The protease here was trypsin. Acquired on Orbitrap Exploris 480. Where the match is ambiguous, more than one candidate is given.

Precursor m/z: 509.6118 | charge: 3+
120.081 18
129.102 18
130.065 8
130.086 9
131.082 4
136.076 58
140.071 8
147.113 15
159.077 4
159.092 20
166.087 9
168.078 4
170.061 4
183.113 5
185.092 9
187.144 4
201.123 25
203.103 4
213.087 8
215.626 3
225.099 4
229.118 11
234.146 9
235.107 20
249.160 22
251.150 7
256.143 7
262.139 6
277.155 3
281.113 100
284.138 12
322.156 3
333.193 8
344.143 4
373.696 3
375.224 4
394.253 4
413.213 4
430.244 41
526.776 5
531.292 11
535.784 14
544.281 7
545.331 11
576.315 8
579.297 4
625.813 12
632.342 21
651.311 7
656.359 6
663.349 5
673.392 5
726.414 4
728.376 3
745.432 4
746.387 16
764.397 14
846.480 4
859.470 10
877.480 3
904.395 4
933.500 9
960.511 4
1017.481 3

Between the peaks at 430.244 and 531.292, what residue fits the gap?
The match is threonine (T): gap 101.048, residue mass 101.048.

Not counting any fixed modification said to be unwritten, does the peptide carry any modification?
No, none.

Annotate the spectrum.
y3 at 430.244, y5 at 632.342, Imm-W at 159.092, y1-H2O at 129.102, y1 at 147.113, b7-H2O at 764.397, y9++ at 535.784, y4 at 531.292, y1-NH3 at 130.086, y8 at 933.500, y2 at 333.193, b5-H2O at 576.315, b2-H2O at 213.087, y9-H2O++ at 526.776, b6-H2O at 663.349, y6 at 745.432, a2 at 203.103, y7 at 846.480, y3-NH3 at 413.213, y3++ at 215.626, b8-H2O at 877.480

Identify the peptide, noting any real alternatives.
1) ETLIHSTITTPWK (0.99)